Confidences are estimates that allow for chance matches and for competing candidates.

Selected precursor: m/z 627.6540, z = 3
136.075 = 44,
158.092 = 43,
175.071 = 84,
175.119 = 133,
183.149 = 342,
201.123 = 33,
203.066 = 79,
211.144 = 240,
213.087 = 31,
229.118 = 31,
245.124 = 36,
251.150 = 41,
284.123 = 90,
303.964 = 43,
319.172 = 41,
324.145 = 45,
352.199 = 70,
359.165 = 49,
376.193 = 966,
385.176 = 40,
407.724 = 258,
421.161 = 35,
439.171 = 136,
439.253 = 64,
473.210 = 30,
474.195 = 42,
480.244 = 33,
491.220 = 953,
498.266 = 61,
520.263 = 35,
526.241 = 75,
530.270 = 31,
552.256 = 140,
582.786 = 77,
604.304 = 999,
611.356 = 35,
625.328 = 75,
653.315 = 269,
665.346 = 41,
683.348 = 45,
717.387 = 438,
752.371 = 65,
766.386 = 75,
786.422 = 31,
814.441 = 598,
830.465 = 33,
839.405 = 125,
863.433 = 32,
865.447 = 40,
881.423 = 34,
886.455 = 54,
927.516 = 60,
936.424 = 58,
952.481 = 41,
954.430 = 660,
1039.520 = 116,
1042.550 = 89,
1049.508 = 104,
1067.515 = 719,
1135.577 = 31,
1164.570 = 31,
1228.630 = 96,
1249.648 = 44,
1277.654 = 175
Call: DSVTLHWDLPLIDGGSR
Match confidence: 0.99
Chemical formula: C83H129N23O27; Theoretical neutral mass: 1879.9428 Da; Mass error: -1.4 ppm; Protein's organism: Mus musculus; Neutral mass: 1879.940 Da
Peak labels:
| m/z | ion |
|---|---|
| 175.12 | y1 |
| 319.17 | y3 |
| 376.19 | y4 |
| 491.22 | y5 |
| 604.30 | y6 |
| 717.39 | y7 |
| 814.44 | y8 |
| 407.72 | y8 2+ |
| 927.52 | y9 |
| 1042.55 | y10 |
| 1228.63 | y11 |
| 683.35 | y12 2+ |
| 203.07 | b2 |
| 839.41 | b7 |
| 954.43 | b8 |
| 1067.52 | b9 |
| 1164.57 | b10 |
| 582.79 | b10 2+ |
| 1277.65 | b11 |
| 158.09 | y1-NH3 |
| 245.12 | y2-NH3 |
| 359.17 | y4-NH3 |
| 473.21 | y5-H2O |
| 474.20 | y5-NH3 |
| 284.12 | b3-H2O |
| 936.42 | b8-H2O |
| 1049.51 | b9-H2O |
| 175.07 | a2 |
| 1039.52 | a9 |
| 1249.65 | a11 |
| 183.15 | int. LP-CO |
| 201.12 | int. VT |
| 211.14 | int. LP |
| 229.12 | int. DL |
| 251.15 | int. LH |
| 324.15 | int. HW |
| 352.20 | int. TLH |
| 439.17 | int. HWD |
| 439.25 | int. DLPL |
| 552.26 | int. LHWD |

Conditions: Sample origin: Mus musculus. The study examines brain proteome changes in a creatine transporter (Slc6a8) knockout mouse model of creatine transporter deficiency and the effect of intranasal dodecyl creatine ester treatment. Label-free proteomics was done on cortex, hippocampus, cerebellum, brain stem and muscle from wild-type, vehicle-treated knockout and treated knockout mice (8 per group). This run set holds vehicle-treated knockout and wild-type mice. Proteins were cut into peptides with trypsin. Setup: Q Exactive HF, HCD.